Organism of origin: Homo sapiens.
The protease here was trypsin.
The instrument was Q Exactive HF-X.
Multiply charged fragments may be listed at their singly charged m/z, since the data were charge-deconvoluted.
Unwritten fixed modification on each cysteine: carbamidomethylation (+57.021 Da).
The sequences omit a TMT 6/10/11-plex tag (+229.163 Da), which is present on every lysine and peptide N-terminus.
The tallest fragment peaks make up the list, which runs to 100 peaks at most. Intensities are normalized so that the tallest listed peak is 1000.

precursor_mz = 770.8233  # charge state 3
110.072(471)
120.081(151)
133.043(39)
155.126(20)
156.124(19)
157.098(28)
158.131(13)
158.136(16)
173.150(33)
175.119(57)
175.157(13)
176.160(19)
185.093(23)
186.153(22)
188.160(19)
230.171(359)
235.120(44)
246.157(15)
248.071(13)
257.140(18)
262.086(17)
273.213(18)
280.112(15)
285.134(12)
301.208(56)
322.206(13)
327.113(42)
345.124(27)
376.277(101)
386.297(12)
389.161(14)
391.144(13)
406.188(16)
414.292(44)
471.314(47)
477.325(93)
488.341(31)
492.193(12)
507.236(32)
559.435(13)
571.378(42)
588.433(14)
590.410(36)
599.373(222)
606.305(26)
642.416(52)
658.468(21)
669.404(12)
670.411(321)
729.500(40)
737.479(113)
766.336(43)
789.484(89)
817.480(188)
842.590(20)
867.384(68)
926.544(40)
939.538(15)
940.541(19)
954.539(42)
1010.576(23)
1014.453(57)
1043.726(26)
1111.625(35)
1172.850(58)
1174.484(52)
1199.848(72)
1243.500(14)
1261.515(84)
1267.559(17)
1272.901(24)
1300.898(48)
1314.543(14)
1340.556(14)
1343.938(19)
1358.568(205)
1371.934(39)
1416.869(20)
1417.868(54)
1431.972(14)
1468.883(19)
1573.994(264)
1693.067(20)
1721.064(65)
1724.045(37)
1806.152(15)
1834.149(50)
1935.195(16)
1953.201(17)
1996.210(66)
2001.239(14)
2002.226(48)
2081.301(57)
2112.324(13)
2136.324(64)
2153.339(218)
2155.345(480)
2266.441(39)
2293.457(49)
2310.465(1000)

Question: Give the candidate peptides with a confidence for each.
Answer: KAALKTASDFITK (confidence 0.99)

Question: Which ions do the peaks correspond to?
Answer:
- y1, 376.277
- y2, 477.325
- y3, 590.410
- y4, 737.479
- y6, 939.538
- y7, 1010.576
- y8, 1111.625
- y9, 1468.883
- y12, 1724.045
- b2, 658.468
- b3, 729.500
- b4, 842.590
- b5, 1199.848
- b6, 1300.898
- b7, 1371.934
- b9, 1573.994
- b10, 1721.064
- b11, 1834.149
- b12, 1935.195
- a1, 559.435
- a6, 1272.901
- a7, 1343.938
- a10, 1693.067
- a11, 1806.152
- prec, 2310.465
- immonium F, 120.081
- cleaved tag, 230.171

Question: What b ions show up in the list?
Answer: b2, b3, b4, b5, b6, b7, b9, b10, b11 and b12.

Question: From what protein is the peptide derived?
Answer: Gelsolin (GSN, P06396), residues 356 to 368.